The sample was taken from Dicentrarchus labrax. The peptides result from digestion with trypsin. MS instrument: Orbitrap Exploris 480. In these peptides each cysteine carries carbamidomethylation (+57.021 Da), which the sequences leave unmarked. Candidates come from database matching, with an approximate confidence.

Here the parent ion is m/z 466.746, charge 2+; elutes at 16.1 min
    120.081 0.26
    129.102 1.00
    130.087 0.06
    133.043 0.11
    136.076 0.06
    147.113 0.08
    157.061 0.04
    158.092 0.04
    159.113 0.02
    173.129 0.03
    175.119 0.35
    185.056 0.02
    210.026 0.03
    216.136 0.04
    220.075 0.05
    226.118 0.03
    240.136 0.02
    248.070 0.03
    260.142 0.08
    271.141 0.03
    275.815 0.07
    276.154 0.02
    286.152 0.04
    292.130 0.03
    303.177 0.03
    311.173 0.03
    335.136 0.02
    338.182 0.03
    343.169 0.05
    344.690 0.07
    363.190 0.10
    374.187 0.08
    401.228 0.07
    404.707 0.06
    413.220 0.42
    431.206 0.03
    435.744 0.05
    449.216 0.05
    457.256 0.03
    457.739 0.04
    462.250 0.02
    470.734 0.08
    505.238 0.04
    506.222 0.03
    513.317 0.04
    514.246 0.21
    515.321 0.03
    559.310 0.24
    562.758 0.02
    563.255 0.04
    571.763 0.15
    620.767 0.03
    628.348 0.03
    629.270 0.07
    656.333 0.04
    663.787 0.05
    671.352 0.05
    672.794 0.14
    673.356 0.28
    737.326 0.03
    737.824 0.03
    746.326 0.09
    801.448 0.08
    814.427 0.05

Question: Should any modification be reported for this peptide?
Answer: Negative.

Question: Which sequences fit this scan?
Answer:
1) MKNPVSEK (99%)

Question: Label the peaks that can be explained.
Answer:
mz,ion
129.102,y1-H2O
130.087,y1-NH3
147.113,y1
260.142,b2
276.154,y2
311.173,internal NPV
363.190,y3
374.187,b3
401.228,y7²⁺
457.739,prec-H2O²⁺
462.250,y4
559.310,y5
656.333,y6-NH3
673.356,y6
801.448,y7

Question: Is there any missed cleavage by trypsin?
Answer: Yes, 1; the enzyme did not cut after K2.

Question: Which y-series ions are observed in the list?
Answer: y1, y2, y3, y4, y5, y6 and y7.

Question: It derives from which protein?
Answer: Ig-like domain-containing protein (A0A8C4HR14), residues 189 to 196; number of other genes with the same peptide: 2.